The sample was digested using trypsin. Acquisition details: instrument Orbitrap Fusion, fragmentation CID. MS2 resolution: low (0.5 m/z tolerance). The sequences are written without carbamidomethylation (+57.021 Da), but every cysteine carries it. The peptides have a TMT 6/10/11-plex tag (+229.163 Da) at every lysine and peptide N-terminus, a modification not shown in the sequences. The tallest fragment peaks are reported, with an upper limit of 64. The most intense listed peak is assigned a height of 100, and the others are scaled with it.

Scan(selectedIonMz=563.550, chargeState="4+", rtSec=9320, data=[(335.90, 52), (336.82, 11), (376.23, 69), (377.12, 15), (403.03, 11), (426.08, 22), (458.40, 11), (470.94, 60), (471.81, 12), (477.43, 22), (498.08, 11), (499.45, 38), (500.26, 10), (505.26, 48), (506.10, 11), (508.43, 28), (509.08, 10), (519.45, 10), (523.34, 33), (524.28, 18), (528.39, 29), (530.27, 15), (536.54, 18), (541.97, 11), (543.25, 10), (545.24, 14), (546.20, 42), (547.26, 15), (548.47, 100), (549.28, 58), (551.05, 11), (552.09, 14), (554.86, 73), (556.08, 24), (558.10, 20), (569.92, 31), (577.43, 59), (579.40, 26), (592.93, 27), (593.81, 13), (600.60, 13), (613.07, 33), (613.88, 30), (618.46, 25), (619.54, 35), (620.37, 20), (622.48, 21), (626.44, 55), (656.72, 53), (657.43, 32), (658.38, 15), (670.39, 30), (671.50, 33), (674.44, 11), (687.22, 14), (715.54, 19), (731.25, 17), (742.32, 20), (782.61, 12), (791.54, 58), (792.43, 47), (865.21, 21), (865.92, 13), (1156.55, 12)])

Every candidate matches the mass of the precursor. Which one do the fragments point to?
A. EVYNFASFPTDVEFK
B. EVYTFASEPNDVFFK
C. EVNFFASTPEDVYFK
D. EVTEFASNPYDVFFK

Answer: B
Count the b and y ions that match: 3 for A, 10 for B, 5 for C and 7 for D.

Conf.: secure
Peak labels:
335.90,y3^2+
376.23,y1
377.12,y1 13C
458.40,b2
505.26,y2-18 or b7-18^2+
523.34,y2
548.47,y7^2+
569.92,b8-18^2+
613.07,y8^2+
618.46,b9-18^2+
656.72,y9^2+
670.39,y3
742.32,b11^2+
782.61,b12-18^2+
791.54,b12^2+
865.21,b13^2+
1156.55,b8